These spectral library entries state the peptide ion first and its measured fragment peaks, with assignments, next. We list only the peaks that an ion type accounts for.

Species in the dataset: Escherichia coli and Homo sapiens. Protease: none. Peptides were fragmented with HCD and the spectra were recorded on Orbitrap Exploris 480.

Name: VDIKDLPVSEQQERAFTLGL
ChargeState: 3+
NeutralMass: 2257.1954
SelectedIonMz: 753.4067
m/z | RA | Annotation
120.081 | 765 | Imm-F
132.102 | 593 | y1
169.134 | 160 | int(PV-CO)
171.113 | 243 | y2-H2O
187.109 | 110 | a2
187.144 | 354 | int(TL-CO)
189.124 | 999 | y2
197.129 | 149 | int(PV)
215.104 | 130 | b2
215.140 | 268 | int(TL)
217.081 | 120 | int(SE)
242.187 | 139 | int(IK)
302.209 | 154 | y3
391.227 | 119 | b7²⁺
553.303 | 97 | b5-H2O
571.310 | 328 | b5
684.395 | 597 | b6
781.448 | 88 | b7
819.435 | 109 | b14²⁺
854.946 | 198 | b15²⁺
880.517 | 195 | b8
906.503 | 169 | y8
928.483 | 219 | b16²⁺
957.012 | 117 | y17-H2O²⁺
967.542 | 100 | b9
970.001 | 352 | b17-H2O²⁺
979.009 | 294 | b17²⁺
1034.567 | 165 | y9
//
Posterior probability: 99%